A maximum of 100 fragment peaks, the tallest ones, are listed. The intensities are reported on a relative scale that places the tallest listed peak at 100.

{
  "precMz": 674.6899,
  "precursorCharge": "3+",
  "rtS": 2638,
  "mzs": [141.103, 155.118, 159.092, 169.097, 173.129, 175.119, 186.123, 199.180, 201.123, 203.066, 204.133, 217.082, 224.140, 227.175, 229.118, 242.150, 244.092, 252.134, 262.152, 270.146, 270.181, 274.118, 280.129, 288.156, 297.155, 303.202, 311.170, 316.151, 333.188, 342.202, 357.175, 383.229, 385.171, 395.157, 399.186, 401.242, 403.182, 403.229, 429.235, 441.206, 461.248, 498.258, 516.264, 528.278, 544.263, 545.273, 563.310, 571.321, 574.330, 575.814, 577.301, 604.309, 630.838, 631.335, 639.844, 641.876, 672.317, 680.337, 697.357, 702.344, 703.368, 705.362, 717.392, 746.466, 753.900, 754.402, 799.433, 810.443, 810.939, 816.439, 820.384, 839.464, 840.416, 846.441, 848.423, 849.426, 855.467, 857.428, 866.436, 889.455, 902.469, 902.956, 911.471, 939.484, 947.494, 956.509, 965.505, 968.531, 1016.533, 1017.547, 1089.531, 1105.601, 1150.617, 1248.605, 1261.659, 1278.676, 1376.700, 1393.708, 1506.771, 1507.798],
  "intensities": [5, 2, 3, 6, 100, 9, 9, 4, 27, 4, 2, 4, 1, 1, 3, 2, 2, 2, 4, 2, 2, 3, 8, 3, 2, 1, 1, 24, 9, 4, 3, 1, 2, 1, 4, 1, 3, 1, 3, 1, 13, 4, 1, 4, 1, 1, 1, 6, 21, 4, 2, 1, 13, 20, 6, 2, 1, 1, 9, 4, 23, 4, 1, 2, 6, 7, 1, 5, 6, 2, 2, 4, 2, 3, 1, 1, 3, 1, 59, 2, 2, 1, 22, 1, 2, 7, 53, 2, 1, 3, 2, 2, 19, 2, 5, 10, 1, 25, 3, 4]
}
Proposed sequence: TVSDLIDQK(cam)VYELQASR
Confidence: 0.90
Share of listed intensity explained: 80%; Bonds covered: 15 of 16; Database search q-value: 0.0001; Taxon: Homo sapiens; Measured neutral mass: 2021.048 Da; Order not shown by the fragments: T1-V2
Peak annotations:
175.12 y1
262.15 y2
333.19 y3
461.25 y4
574.33 y5
703.37 y6
866.44 y7
965.51 y8
1150.62 y9
575.81 y9++
1278.68 y10
639.84 y10++
1393.71 y11
697.36 y11++
753.90 y12++
810.44 y13++
911.47 y15++
201.12 b2
288.16 b3
403.18 b4
516.26 b5
848.42 y7-H2O
947.49 y8-H2O
1261.66 y10-NH3
630.84 y10-H2O++
631.34 y10-NH3++
902.47 y15-H2O++
902.96 y15-NH3++
270.15 b3-H2O
385.17 b4-H2O
498.26 b5-H2O
173.13 a2
199.18 internal LI-CO
203.07 internal SD
227.18 internal LI
229.12 internal DL
242.15 internal LQ
244.09 internal DQ
316.15 internal SDL
342.20 internal DLI
357.18 internal IDQ
429.24 internal SDLI
528.28 internal DQK(cam)V
577.30 internal K(cam)VYE
754.40 y12++ isotope
810.94 y13++ isotope
849.43 y7-H2O isotope

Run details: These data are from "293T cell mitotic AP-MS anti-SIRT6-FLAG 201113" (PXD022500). The material is from Homo sapiens. The proteins were cleaved with trypsin. Recorded with HCD fragmentation (instrument: Q Exactive HF).